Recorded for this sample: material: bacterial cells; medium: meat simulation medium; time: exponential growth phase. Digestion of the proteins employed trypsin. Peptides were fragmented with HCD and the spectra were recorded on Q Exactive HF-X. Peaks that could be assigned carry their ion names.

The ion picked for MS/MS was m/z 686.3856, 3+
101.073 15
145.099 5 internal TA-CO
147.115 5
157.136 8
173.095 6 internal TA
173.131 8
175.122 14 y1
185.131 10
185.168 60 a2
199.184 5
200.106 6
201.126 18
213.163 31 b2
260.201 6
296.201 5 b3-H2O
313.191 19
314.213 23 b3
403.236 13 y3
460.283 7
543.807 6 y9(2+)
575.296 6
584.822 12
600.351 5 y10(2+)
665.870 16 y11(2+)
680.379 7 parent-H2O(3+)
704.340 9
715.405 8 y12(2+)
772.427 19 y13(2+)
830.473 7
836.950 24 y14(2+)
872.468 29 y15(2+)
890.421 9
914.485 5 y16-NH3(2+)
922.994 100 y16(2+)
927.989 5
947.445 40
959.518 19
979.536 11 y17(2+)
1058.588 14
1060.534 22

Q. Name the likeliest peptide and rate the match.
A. VLTAENVMIRPTTIDIDR, 0.99
Probable co-eluting peptide: LAQVEQELAELK/2 at m/z 685.89, with y1 147.115, b2 185.131, y2 260.201, b3 313.191, y4 460.283, y7 830.473, y8 959.518, y9 1058.588